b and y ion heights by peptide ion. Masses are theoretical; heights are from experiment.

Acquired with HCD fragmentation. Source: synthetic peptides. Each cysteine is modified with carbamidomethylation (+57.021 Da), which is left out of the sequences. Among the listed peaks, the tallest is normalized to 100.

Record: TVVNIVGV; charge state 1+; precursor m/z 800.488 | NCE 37
118.09	1	y1+
175.11	4	y2+
201.12	100	b2+
274.18	4	y3+
300.19	39	b3+
414.23	46	b4+
527.32	18	b5+
626.39	1	b6+

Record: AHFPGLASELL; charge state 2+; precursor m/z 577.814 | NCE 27
132.10	18	y1+
209.10	5	b2+
245.19	40	y2+
312.17	2	b6++
347.69	10	b7++
356.17	14	b3+
374.23	2	y3+
391.20	9	b8++
453.22	1	b4+
455.72	17	b9++
461.26	2	y4+
510.25	2	b5+
512.27	7	b10++
532.30	1	y5+
623.33	16	b6+
694.37	30	b7+
781.40	13	b8+
799.46	2	y8+
910.44	100	b9+
946.52	1	y9+
1023.53	20	b10+

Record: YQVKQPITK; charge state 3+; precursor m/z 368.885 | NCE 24
147.11	30	y1+
229.65	44	y4++
248.16	66	y2+
292.13	61	b2+
357.73	18	y6++
361.24	14	y3+
391.20	19	b3+
407.26	53	y7++
458.30	100	y4+
471.29	15	y8++
519.29	5	b4+
586.36	19	y5+
647.35	11	b5+
714.45	18	y6+

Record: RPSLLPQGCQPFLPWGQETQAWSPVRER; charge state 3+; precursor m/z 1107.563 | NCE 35
175.12	71	y1+
254.16	9	b2+
280.17	7	y4++
304.16	11	y2+
328.70	17	y5++
372.21	16	y6++
396.74	4	b7++
425.25	11	b8++
454.28	17	b4+
460.26	8	y3+
465.25	12	y7++
500.77	16	y8++
505.27	11	b9++
564.80	11	y9++
567.36	100	b5+
569.30	43	b10++
615.32	58	y10++
617.82	26	b11++
656.38	12	y5+
679.84	11	y11++
691.36	35	b12++
743.42	8	y6+
747.90	9	b13++
772.38	20	y13++
792.47	19	b7+
796.42	5	b14++
849.49	14	b8+
913.95	79	y15++
929.50	9	y7+
970.49	14	y16++
1000.53	10	y8+
1009.52	22	b9+
1092.55	45	y18++
1137.58	82	b10+
1156.58	6	y19++
1229.64	8	y10+
1265.11	7	y21++
1377.66	41	y23++
1381.68	22	b24++
1381.70	22	b12+
1494.79	54	b13+
1534.26	5	y26++
1573.79	11	b27++
1582.79	33	y27++
1826.89	11	y15+

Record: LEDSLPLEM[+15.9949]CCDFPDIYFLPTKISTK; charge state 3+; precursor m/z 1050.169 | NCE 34
147.11	7	y1+
243.13	39	b2+
248.16	5	y2+
335.19	16	y3+
358.16	19	b3+
387.74	4	y7++
444.28	3	y8++
445.19	22	b4+
448.28	16	y4+
558.28	6	b5+
576.37	9	y5+
655.33	3	b6+
761.93	6	y13++
774.47	100	y7+
887.56	26	y8+
1034.62	17	y9+
1197.69	18	y10+
1296.12	5	y21++
1310.77	9	y11+
1522.85	19	y13+
1669.92	5	y14+

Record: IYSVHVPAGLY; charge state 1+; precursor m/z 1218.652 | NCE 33
182.08	1	y1+
277.15	4	b2+
364.19	7	b3+
463.26	5	b4+
520.28	25	y5+
600.31	100	b5+
619.34	8	y6+
699.38	90	b6+
756.40	7	y7+
796.44	2	b7+
867.47	3	b8+
924.49	2	b9+
1037.58	3	b10+

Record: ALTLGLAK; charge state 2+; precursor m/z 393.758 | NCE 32
147.11	25	y1+
185.13	30	b2+
218.15	39	y2+
251.17	1	y5++
286.18	6	b3+
331.23	10	y3+
388.26	55	y4+
456.28	6	b5+
501.34	29	y5+
602.39	100	y6+
715.47	6	y7+